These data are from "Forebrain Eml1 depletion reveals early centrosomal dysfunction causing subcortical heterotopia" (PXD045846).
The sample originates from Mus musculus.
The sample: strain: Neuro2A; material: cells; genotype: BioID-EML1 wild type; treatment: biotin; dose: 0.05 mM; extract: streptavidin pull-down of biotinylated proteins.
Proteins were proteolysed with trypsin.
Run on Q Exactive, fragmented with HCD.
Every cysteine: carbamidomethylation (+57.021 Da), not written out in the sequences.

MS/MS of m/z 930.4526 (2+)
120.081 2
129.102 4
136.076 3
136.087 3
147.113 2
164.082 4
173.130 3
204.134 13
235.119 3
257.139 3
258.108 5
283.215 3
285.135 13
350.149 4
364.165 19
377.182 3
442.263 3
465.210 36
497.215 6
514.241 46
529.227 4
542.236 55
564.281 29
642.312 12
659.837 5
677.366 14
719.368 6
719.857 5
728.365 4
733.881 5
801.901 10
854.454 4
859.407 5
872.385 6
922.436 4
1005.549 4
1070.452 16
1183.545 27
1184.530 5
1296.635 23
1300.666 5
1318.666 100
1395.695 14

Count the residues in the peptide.
The peptide is 17 residues long.

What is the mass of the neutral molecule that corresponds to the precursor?
1858.891 Da, obtained as 2 × (m/z − 1.00728).

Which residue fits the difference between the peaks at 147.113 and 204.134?
The residue matching the gap of 57.021 is glycine (G), residue mass 57.021.

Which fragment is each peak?
y1	147.113
y2	204.134
y3	364.165
y4	465.210
y5	564.281
y6	677.366
y9	1005.549
y12	1318.666
y12(2+)	659.837
y13(2+)	728.365
y14(2+)	801.901
y15(2+)	859.407
b3	258.108
b5	542.236
b10	1070.452
b11	1183.545
b13	1395.695
y1-18	129.102
y12-18	1300.666
y13-18(2+)	719.368
y13-17(2+)	719.857
a5	514.241
int. HP	235.119
int. FH-28	257.139
int. FH	285.135
int. TNII	442.263
int. DFHP	497.215
int. PTDTN	529.227
int. PTDTNI	642.312
imm F	120.081

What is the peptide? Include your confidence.
AADFHPTDTNIIVTCGK (0.99)

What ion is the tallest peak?
At m/z 1318.666: y12, corresponding to the last 12 residues (PTDTNIIVTCGK), charge 1+.